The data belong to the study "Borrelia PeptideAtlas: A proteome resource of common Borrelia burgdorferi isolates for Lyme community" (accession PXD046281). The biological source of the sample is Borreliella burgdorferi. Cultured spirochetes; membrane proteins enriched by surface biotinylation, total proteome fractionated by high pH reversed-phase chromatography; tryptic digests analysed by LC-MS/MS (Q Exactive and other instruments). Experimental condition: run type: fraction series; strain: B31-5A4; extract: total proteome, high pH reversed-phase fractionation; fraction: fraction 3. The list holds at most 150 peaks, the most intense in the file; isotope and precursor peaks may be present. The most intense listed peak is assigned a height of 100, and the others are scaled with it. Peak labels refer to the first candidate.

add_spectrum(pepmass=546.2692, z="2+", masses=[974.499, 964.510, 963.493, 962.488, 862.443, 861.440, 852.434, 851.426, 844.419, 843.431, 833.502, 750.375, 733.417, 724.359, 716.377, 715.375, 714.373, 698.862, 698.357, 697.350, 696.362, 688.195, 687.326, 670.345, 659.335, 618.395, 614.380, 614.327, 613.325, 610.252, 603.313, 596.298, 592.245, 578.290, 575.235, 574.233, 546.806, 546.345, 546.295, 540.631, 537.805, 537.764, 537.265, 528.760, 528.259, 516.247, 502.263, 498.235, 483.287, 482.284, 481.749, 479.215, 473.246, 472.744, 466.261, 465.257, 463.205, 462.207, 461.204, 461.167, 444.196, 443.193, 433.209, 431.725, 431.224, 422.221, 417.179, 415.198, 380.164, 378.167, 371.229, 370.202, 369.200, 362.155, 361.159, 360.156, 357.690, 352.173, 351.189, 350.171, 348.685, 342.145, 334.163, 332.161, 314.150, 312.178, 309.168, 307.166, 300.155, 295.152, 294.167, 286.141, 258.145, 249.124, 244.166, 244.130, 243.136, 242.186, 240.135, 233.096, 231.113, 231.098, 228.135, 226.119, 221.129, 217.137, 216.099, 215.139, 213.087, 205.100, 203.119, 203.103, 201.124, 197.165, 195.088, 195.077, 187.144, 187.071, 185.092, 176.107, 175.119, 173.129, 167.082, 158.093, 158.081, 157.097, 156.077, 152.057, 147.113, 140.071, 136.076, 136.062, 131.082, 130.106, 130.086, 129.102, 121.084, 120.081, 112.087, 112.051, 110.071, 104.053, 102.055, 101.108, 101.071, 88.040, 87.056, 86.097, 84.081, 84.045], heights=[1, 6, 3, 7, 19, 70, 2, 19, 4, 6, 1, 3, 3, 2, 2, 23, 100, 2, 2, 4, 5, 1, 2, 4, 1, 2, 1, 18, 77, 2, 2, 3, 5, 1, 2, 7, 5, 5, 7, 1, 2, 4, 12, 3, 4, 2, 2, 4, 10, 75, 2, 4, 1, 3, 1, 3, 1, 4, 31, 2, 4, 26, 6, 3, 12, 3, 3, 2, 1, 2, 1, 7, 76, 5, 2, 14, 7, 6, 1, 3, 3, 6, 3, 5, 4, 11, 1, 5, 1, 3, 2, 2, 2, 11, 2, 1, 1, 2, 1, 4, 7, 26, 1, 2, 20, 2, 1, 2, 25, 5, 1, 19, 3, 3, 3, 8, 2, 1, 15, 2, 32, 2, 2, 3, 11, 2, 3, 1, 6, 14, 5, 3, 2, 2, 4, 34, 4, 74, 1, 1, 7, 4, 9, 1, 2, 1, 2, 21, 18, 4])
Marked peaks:
y1: 147.113
y5: 613.325
y5++: 307.166
y6: 714.373
y6++: 357.690
y7: 861.440
y7++: 431.224
b2: 231.098
b3: 378.167
b4: 479.215
y1-H2O: 129.102
y1-NH3: 130.086
y5-NH3: 596.298
y6-H2O: 696.362
y6-NH3: 697.350
y6-H2O++: 348.685
y7-H2O: 843.431
y7-NH3: 844.419
y7-H2O++: 422.221
b2-H2O: 213.087
b3-H2O: 360.156
b4-H2O: 461.204
a2: 203.103
a3: 350.171
prec-H2O++: 537.265
int. TI-CO: 187.144
int. TI: 215.139
int. FT-CO: 221.129
int. FT-H2O: 231.113
int. FT: 249.124
Imm-K-NH3: 84.081
Imm-L/I: 86.097
Imm-D: 88.040
Imm-K: 101.108
Imm-H: 110.071
Imm-F: 120.081
Imm-F iso1: 121.084
y1-H2O iso1: 130.106
b3-H2O iso1: 361.159
y7++ iso1: 431.725
b4-H2O iso1: 462.207
b4-H2O iso2: 463.205
prec-H2O++ iso1: 537.764
y5 iso1: 614.327
y6-NH3 iso1: 698.357
y6 iso1: 715.375
y6 iso2: 716.377
y7 iso1: 862.443
Top candidate: (ac)-TSFTIDHTK 90%
Modifications: acetylation on the N-terminus; Molecular formula: C48H74N12O17; Explained intensity: 57%; Bonds covered: 4 of 8